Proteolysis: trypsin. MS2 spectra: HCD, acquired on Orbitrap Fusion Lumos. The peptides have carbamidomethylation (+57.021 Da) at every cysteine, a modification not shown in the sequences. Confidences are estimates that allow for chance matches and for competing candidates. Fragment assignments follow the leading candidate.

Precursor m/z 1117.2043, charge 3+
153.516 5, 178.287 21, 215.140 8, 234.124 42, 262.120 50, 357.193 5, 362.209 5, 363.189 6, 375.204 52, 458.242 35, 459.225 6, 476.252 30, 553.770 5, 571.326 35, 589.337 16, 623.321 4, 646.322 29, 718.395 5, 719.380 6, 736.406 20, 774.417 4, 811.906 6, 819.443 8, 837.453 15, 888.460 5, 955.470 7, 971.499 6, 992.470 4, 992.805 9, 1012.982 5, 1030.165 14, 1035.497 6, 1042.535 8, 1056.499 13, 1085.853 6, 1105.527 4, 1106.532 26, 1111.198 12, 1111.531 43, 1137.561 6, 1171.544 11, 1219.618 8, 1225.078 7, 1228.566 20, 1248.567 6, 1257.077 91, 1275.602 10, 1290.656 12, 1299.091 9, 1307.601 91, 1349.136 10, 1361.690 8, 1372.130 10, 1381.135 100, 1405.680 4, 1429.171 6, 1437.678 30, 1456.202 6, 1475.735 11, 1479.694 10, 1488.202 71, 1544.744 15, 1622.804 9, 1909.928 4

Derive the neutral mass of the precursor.
A neutral mass of 3348.591 Da follows from (m/z − 1.00728) × 3.

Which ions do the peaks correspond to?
[(1381.135, "y24++"), (1257.077, "y22++"), (1307.601, "y23++"), (1488.202, "y26++"), (375.204, "b3"), (262.120, "b2"), (1111.531, "prec-NH3+++"), (234.124, "a2"), (458.242, "b4-H2O"), (571.326, "b5-H2O"), (1437.678, "y25++"), (476.252, "b4"), (646.322, "y5"), (1106.532, "y9"), (1228.566, "y21++"), (736.406, "b6"), (589.337, "b5"), (837.453, "b7"), (1544.744, "y27++"), (1030.165, "y27+++"), (1056.499, "y18++"), (1111.198, "prec-H2O+++"), (1290.656, "y11"), (1171.544, "y20++"), (1475.735, "y13"), (1275.602, "y23-CH4SO++"), (1479.694, "y26-NH3++"), (1349.136, "y24-CH4SO++"), (1372.130, "y24-H2O++"), (1622.804, "y14"), (992.805, "y26+++ isotope"), (1299.091, "y23-NH3++"), (819.443, "b7-H2O"), (1219.618, "y10"), (1042.535, "y9-CH4SO"), (1361.690, "y12"), (215.140, "int. IT"), (1225.078, "y22-CH4SO++"), (955.470, "y16++"), (1456.202, "y26-CH4SO++"), (811.906, "y14++"), (459.225, "b4-NH3"), (1035.497, "y8"), (719.380, "b6-NH3"), (363.189, "y3"), (1248.567, "y22-NH3++"), (1429.171, "y25-NH3++"), (1137.561, "b10"), (971.499, "y8-CH4SO"), (718.395, "b6-H2O"), (888.460, "y7"), (362.209, "int. FIT"), (1012.982, "y17++"), (357.193, "b3-H2O"), (553.770, "y9++"), (1909.928, "y16"), (1405.680, "y25-CH4SO++"), (774.417, "y6"), (992.470, "y26+++")]

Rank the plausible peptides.
1. NFITLFTGNETSDTWFNAAIAM(ox)NKPWSEK, probability 99%